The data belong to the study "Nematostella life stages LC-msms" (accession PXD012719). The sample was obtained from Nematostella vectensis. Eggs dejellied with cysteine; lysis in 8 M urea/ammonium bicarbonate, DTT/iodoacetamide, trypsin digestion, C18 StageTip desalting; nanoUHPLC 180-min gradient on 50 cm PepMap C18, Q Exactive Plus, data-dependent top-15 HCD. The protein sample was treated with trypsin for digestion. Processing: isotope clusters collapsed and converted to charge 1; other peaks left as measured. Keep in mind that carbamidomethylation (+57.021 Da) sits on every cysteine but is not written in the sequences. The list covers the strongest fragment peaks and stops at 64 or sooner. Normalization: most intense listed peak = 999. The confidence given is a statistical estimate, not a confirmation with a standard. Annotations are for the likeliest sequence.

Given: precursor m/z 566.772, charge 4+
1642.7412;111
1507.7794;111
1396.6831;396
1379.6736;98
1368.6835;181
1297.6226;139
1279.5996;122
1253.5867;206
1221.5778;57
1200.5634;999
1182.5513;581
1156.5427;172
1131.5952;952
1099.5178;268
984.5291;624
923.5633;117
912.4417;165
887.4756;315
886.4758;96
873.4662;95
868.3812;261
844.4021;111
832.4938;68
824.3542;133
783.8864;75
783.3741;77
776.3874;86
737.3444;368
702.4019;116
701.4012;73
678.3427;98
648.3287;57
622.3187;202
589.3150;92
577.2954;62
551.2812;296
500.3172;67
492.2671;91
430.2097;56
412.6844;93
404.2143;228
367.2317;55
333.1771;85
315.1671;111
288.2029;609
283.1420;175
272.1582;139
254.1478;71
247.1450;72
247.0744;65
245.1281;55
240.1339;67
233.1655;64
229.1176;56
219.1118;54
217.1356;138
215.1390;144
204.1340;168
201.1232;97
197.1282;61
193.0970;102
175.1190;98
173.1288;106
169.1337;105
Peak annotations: 204.1340 -> y2 +GK; 333.1771 -> y3 +E; 404.2143 -> y4 +A; 551.2812 -> y5 +F; 622.3187 -> y6 +A; 737.3444 -> y7 +D; 868.3812 -> y8 +M; 315.1671 -> b3 +KEG; 776.3874 -> b7; 1099.5178 -> b10 +HGE; 1200.5634 -> b11 +T; 1297.6226 -> b12 +P; 1396.6831 -> b13 +V; 1642.7412 -> b15 +MD; 240.1339 -> b2-18; 1182.5513 -> b11-18; 1279.5996 -> b12-18; 1379.6736 -> b13-17; 1368.6835 -> a13; 169.1337 -> int. PV-28; 197.1282 -> int. PV; 219.1118 -> int. AF; 247.0744 -> int. MD
Hits:
* KEGNAIYHGETPVMDAFAEGK, probability 0.99
Modifications: none
Formula: C99H150N26O33S
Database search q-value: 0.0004
Protein match: 2,3-bisphosphoglycerate-independent phosphoglycerate mutase (NEMVEDRAFT_v1g183697, A7RZB7)
Position in protein: 22-42
Protein's organism: Nematostella vectensis